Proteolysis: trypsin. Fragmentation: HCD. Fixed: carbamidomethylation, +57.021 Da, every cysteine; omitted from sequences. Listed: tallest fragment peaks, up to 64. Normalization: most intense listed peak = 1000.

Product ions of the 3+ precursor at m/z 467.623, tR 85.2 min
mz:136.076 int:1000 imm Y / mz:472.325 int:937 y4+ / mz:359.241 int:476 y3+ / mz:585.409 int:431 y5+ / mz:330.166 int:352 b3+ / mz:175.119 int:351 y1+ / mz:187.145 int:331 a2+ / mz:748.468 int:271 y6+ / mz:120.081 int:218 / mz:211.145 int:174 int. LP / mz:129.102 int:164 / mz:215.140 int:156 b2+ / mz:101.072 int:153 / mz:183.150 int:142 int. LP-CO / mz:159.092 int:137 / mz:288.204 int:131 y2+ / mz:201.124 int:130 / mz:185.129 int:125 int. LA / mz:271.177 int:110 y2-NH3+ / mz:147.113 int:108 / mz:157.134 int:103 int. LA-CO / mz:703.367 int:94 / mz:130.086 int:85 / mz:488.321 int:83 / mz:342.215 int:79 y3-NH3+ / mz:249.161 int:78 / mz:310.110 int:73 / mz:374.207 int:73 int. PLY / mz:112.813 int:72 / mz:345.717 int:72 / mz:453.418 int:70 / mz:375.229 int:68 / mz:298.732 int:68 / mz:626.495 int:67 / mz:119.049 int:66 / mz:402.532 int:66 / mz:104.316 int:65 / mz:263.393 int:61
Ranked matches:
1) TLDLPLYILAIR	confident, 99%
PTMs: none; Bonds covered: 8 of 11; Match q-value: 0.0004; Residues the ladder does not order: T1-L2, L4-L6